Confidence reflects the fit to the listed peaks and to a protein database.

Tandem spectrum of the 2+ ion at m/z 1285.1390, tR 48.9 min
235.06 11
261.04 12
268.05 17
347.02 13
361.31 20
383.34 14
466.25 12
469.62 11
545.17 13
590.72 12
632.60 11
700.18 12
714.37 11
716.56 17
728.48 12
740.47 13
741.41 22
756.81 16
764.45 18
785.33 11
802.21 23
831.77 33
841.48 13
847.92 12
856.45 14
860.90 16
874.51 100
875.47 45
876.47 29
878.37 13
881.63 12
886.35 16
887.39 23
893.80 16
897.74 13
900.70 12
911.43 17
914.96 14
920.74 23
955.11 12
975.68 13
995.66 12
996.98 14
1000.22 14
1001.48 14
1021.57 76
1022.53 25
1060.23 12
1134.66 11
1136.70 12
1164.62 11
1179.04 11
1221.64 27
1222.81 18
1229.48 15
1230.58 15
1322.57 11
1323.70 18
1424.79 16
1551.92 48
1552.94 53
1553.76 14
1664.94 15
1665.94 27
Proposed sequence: ATITNM[Oxidation]GAELGATTSIFPSDDVTLK
Reliability: 90%
Elemental formula: C110H181N27O41S
Calculated mass: 2568.2629 Da
Mass error: +0.2 ppm
Cleavages seen: 8 of 24
Source protein: Aconitate hydratase (Ccel_2176, B8I485)
Location: 208-232
Protein's organism: Ruminiclostridium cellulolyticum
Assigned peaks:
235.06 11 ?
261.04 12 ?
268.05 17 ?
347.02 13 ?
361.31 20 y3
383.34 14 ?
466.25 12 ?
469.62 11 ?
545.17 13 ?
590.72 12 ?
632.60 11 ?
700.18 12 ?
714.37 11 ?
716.56 17 ?
728.48 12 ?
740.47 13 ?
741.41 22 ?
756.81 16 ?
764.45 18 ?
785.33 11 ?
802.21 23 ?
831.77 33 ?
841.48 13 ?
847.92 12 ?
856.45 14 y8-H2O
860.90 16 ?
874.51 100 y8
875.47 45 y8 M+1
876.47 29 ?
878.37 13 ?
881.63 12 ?
886.35 16 ?
887.39 23 b9-H2O
893.80 16 ?
897.74 13 y17(2+)
900.70 12 ?
911.43 17 ?
914.96 14 ?
920.74 23 ?
955.11 12 ?
975.68 13 ?
995.66 12 ?
996.98 14 ?
1000.22 14 ?
1001.48 14 b10-NH3
1021.57 76 y9
1022.53 25 y9 M+1
1060.23 12 ?
1134.66 11 y10
1136.70 12 ?
1164.62 11 ?
1179.04 11 ?
1221.64 27 y11
1222.81 18 y11 M+1
1229.48 15 ?
1230.58 15 ?
1322.57 11 ?
1323.70 18 ?
1424.79 16 ?
1551.92 48 y15
1552.94 53 y15 M+1
1553.76 14 ?
1664.94 15 y16
1665.94 27 ?

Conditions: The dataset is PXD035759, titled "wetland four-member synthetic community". Recorded for this sample: organism: Ruminiclostridium cellulolyticum + Desulfovibrio vulgaris + Methanospirillum hungatei + Methanosaeta concilii; strain: H10 + Hildenborough + JF-1 + GP6; material: cells (quad-culture cell pellet); medium: modified VM medium with 10 g/L cellulose. Enzyme used for proteolysis: trypsin. Spectra were acquired by HCD fragmentation; the instrument was LTQ Orbitrap Elite. Expect fragment mass errors of up to 0.5 m/z.